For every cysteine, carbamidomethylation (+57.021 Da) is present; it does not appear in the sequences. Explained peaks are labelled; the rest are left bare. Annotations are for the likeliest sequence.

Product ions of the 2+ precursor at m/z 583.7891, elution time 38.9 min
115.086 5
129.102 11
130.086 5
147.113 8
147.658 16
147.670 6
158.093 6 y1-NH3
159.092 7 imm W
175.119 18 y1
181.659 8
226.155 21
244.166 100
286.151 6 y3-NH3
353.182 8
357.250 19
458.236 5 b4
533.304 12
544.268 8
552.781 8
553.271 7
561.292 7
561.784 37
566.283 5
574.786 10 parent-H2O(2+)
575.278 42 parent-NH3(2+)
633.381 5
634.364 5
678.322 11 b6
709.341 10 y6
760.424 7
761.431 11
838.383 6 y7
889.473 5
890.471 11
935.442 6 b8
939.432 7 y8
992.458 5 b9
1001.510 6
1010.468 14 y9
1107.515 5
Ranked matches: {"RATEGYWAGR": "high, 99%"}
Mods: none
Molecular formula: C51H75N17O15
Precursor mass error: +0.7 ppm
Matched intensity: 30%
Backbone bonds with an ion: 7 of 9
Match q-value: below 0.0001
Protein: 5-methyltetrahydropteroyltriglutamate--homocysteine methyltransferase (metE, P9WK07)
Protein positions: 28-37
Neutral mass: 1165.564 Da
Order not shown by the fragments: G5-Y6, W7-A8

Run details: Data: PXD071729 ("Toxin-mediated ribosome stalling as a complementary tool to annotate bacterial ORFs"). Sample organism: Mycobacterium tuberculosis H37Rv. Enzyme used for proteolysis: trypsin. Instrument of acquisition: Orbitrap Eclipse.